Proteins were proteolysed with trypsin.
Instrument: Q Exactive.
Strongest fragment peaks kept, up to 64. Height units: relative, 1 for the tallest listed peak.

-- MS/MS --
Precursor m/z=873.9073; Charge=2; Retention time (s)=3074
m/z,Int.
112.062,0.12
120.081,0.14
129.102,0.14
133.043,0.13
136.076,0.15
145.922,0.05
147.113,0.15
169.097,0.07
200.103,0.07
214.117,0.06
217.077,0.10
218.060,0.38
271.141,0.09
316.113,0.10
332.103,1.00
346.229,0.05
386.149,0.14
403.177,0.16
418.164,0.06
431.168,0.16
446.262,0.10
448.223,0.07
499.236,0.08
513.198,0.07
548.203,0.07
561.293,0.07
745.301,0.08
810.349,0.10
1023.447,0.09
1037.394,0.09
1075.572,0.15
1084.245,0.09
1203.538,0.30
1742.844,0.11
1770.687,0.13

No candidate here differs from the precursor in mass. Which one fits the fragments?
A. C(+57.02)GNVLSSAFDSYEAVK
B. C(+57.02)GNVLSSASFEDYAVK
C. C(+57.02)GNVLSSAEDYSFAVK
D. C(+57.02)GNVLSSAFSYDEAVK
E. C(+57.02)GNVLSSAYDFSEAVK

The answer is D.

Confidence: 0.99
Fragment annotation: 120.081 [imm F] | 129.102 [y1-H2O] | 133.043 [a1] | 136.076 [imm Y] | 147.113 [y1] | 214.117 [internal NV] | 218.060 [b2] | 271.141 [internal GNV] | 316.113 [internal DEA] | 332.103 [b3] | 403.177 [a4] | 431.168 [b4] | 446.262 [y4] | 513.198 [internal FSYD] | 561.293 [y5] | 1023.447 [b10] | 1203.538 [y11]